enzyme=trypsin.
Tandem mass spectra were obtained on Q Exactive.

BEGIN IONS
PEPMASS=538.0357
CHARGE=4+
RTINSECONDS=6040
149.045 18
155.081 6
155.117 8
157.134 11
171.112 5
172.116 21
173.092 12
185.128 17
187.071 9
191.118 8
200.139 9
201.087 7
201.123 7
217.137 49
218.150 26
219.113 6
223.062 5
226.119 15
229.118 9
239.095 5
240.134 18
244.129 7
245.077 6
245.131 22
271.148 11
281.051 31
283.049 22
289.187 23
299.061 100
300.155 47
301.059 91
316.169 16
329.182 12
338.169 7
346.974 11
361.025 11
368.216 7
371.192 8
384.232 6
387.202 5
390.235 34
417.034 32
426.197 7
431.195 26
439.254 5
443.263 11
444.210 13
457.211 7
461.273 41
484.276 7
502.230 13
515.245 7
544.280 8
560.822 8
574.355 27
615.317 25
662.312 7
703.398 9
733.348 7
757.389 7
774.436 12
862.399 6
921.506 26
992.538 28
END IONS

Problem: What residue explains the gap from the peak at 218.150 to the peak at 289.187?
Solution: The gap comes to 71.037. The residue that fits is alanine (A), residue mass 71.037.

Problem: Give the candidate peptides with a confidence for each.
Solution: MLADLAVADEKAFAELATAAK (confidence 99%)

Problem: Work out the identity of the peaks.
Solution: 200.139: y2-H2O | 201.123: y2-NH3 | 217.137: a2 | 218.150: y2 | 226.119: internal ATA-H2O | 244.129: internal ATA | 245.131: b2 | 289.187: y3 | 300.155: internal LAD | 316.169: b3 | 329.182: internal EKA | 371.192: internal ADLA | 390.235: y4 | 431.195: b4 | 443.263: y5-H2O | 444.210: internal ADEK | 461.273: y5 | 544.280: b5 | 560.822: y11++ | 574.355: y6 | 615.317: b6 | 703.398: y7 | 774.436: y8 | 921.506: y9 | 992.538: y10

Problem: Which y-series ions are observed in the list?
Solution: y2, y3, y4, y5, y6, y7, y8, y9, y10 and y11.

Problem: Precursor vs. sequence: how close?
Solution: The theoretical m/z is 538.0357, which gives an error of 0.0 ppm.